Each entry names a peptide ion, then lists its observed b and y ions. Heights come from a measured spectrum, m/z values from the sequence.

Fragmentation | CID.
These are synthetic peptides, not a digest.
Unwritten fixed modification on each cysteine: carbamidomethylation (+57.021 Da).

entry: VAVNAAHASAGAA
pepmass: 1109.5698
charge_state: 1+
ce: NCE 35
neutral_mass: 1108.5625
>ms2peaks
526.2984	30 = b6
584.2787	170 = y7
655.3158	50 = y8
663.3573	220 = b7
726.3529	30 = y9
734.3944	549 = b8
821.4265	210 = b9
840.3959	70 = y10
892.4636	410 = b10
939.4643	50 = y11
949.4850	330 = b11
1020.5221	999 = b12

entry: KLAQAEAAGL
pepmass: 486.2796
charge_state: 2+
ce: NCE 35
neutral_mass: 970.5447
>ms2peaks
189.1234	500 = y2
242.1863	90 = b2
260.1605	150 = y3
313.2234	120 = b3
321.1845	30 = b6^2+
331.1976	190 = y4
356.7030	30 = b7^2+
392.2216	40 = b8^2+
420.7323	170 = b9^2+
441.2820	250 = b4
460.2402	270 = y5
512.3191	230 = b5
531.2773	230 = y6
641.3617	340 = b6
659.3359	110 = y7
712.3988	340 = b7
730.3730	70 = y8
783.4359	999 = b8
840.4574	430 = b9
843.4570	30 = y9

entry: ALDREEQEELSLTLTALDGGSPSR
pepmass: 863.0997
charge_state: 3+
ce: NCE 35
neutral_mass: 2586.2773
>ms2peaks
300.1554	10 = b3
359.2037	360 = y3
446.2358	320 = y4
456.2565	10 = b4
480.7409	10 = y10^2+
486.2251	20 = b8^2+
503.2572	100 = y5
550.7463	20 = b9^2+
560.2787	450 = y6
585.2991	10 = b5
587.8068	20 = y12^2+
607.2884	50 = b10^2+
650.8044	70 = b11^2+
675.3057	380 = y7
687.8648	20 = y14^2+
707.3464	60 = b12^2+
714.3417	40 = b6
744.4069	40 = y15^2+
757.8703	240 = b13^2+
788.3897	410 = y8
808.9282	80 = y16^2+
814.4123	40 = b14^2+
842.4003	210 = b7
873.4494	40 = y17^2+
900.4547	140 = b16^2+
937.4787	20 = y18^2+
956.9968	380 = b17^2+
960.4745	240 = y10
971.4429	50 = b8
1002.0000	40 = y19^2+
1014.5102	450 = b18^2+
1043.0210	120 = b19^2+
1066.5214	30 = y20^2+
1071.5317	480 = b20^2+
1073.5586	70 = y11
1115.0477	999 = b21^2+
1144.5719	30 = y21^2+
1163.5741	30 = b22^2+
1174.6062	70 = y12
1202.0853	20 = y22^2+
1207.0901	170 = b23^2+
1213.5696	90 = b10
1300.6016	40 = b11
1374.7223	10 = y14
1413.6857	70 = b12
1514.7333	20 = b13
1627.8174	30 = b14

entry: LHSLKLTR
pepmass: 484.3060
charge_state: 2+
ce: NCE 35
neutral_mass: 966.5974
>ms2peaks
175.1190	31 = y1
251.1503	531 = b2
276.1666	31 = y2
338.1823	62 = b3
359.2345	31 = y6^2+
389.2507	156 = y3
427.7640	453 = y7^2+
451.2664	31 = b4
517.3456	94 = y4
579.3613	31 = b5
630.4297	172 = y5
692.4454	31 = b6
717.4617	999 = y6
793.4930	31 = b7

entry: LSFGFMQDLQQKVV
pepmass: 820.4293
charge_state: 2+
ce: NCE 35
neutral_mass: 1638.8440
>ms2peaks
345.2496	40 = y3
473.3082	30 = y4
552.2817	80 = b5
601.3668	50 = y5
646.8370	60 = y11^2+
683.3221	50 = b6
712.3556	280 = b12^2+
714.4509	50 = y6
720.3712	110 = y12^2+
761.8898	999 = b13^2+
763.8872	30 = y13^2+
811.3807	70 = b7
829.4778	30 = y7
926.4077	60 = b8
957.5364	70 = y8
1039.4917	100 = b9
1088.5769	90 = y9
1167.5503	130 = b10
1235.6453	30 = y10
1292.6667	50 = y11
1295.6089	240 = b11
1423.7039	60 = b12